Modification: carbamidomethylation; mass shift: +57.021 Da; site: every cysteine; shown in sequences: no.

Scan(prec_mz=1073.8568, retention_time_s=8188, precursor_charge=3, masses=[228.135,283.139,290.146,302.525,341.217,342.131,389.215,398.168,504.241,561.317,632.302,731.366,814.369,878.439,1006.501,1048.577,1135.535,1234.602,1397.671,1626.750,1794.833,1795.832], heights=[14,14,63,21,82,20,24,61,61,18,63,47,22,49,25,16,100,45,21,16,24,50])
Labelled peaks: 290.146 -> y2 +DR, 389.215 -> y3 +V, 504.241 -> y4 +D, 632.302 -> y5 +Q, 731.366 -> y6 +V, 878.439 -> y7 +F, 1006.501 -> y8 +Q, 1135.535 -> y9 +E, 1234.602 -> y10 +V, 1397.671 -> y11 +Y, 1626.750 -> y13 +ND, 1794.833 -> y15 +PA, 341.217 -> b3 +IVQ, 1048.577 -> b10-H2O, 228.135 -> int. VQ, 283.139 -> int. PAN, 342.131 -> int. PED, 398.168 -> int. DPAN, 1795.832 -> y15 M+1
Proposed sequence: IVQIGTPEDILMDPANDYVEQFVQDVDR
Certainty: strong
Elemental formula: C141H219N35O49S
Error: +1.4 ppm
Stretches of unproven order: I1-Q3, I4-D13, P14-A15, N16-D17, D27-R28

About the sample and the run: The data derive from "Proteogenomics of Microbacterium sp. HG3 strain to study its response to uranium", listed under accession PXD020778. The analysed material came from Microbacterium sp. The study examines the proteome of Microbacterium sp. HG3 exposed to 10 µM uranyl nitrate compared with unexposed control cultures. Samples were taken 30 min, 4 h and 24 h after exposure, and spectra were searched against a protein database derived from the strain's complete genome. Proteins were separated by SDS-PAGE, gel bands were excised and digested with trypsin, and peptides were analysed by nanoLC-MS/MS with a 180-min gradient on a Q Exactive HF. Sample conditions: strain: HG3. Cleaved with trypsin. The experiment used Q Exactive HF as its mass spectrometer.